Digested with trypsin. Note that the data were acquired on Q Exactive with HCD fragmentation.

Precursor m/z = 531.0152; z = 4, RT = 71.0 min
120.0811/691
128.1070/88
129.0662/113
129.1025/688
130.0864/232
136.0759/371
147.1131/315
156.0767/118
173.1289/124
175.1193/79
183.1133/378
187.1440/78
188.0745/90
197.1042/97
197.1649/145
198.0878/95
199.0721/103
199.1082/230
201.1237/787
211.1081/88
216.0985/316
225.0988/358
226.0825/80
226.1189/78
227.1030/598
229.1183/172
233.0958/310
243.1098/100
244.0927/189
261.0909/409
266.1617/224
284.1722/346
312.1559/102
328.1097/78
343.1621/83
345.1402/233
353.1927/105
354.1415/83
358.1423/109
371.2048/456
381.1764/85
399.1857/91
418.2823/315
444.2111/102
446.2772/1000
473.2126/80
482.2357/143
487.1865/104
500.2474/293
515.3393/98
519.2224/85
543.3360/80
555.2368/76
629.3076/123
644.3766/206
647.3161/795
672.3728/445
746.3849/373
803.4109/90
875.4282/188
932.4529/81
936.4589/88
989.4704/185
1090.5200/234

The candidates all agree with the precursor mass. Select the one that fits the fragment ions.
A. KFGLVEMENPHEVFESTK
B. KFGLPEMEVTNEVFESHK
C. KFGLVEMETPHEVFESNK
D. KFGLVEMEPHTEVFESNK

B, namely KFGLPEMEVTNEVFESHK. Tally of matched b and y ions: 2 for A, 13 for B, 3 for C and 3 for D.

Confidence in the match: 99%
Peaks accounted for: [(120.0811, "imm F"), (129.1025, "y1-18"), (130.0864, "y1-17"), (147.1131, "y1"), (173.1289, "internal VT-28"), (183.1133, "internal VT-18"), (197.1042, "internal SH-28"), (198.0878, "internal TN-18"), (199.1082, "internal PE-28"), (201.1237, "internal VT"), (211.1081, "internal EV-18"), (216.0985, "internal TN"), (225.0988, "internal SH"), (226.0825, "internal NE-18"), (227.1030, "internal PE"), (229.1183, "internal EV"), (233.0958, "internal EM-28"), (244.0927, "internal NE"), (261.0909, "internal EM"), (266.1617, "y2-18"), (284.1722, "y2"), (343.1621, "internal NEV"), (345.1402, "internal TNE"), (353.1927, "y3-18"), (354.1415, "internal ESH"), (358.1423, "internal PEM"), (371.2048, "y3"), (418.2823, "a4"), (444.2111, "internal EVTN"), (446.2772, "b4"), (482.2357, "y4-18"), (487.1865, "internal PEME"), (500.2474, "y4"), (629.3076, "y5-18"), (644.3766, "a6"), (647.3161, "y5"), (672.3728, "b6"), (746.3849, "y6"), (803.4109, "b7"), (875.4282, "y7"), (932.4529, "b8"), (989.4704, "y8"), (1090.5200, "y9")]